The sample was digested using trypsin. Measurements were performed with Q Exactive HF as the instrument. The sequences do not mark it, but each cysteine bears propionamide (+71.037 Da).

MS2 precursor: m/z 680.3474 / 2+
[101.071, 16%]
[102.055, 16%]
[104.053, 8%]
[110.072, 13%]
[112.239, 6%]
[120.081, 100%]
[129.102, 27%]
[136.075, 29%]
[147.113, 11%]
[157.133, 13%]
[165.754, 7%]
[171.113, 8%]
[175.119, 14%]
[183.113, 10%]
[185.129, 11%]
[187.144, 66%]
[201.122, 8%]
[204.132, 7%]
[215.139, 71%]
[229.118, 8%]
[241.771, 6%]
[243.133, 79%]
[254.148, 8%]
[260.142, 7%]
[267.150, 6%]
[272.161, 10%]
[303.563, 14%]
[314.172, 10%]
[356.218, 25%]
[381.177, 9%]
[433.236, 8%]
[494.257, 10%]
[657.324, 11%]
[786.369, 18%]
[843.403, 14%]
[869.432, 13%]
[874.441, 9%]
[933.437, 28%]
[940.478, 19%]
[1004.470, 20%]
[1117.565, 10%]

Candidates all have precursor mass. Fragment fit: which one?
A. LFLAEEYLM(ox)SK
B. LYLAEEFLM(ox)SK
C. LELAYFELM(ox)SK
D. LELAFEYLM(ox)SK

LELAFEYLM(ox)SK, option D. Totals of matched b and y ions: 5 for A, 3 for B, 8 for C and 10 for D.

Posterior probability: 0.99
Fragment annotation: [(102.055, "immonium E"), (104.053, "immonium M"), (120.081, "immonium F"), (129.102, "y1-18"), (136.075, "immonium Y"), (147.113, "y1"), (157.133, "internal LA-28"), (185.129, "internal LA"), (215.139, "a2"), (243.133, "b2"), (314.172, "internal ELA"), (356.218, "b3"), (381.177, "y3"), (494.257, "y4"), (657.324, "y5"), (786.369, "y6"), (869.432, "y7-64"), (933.437, "y7"), (940.478, "y8-64"), (1004.470, "y8"), (1117.565, "y9")]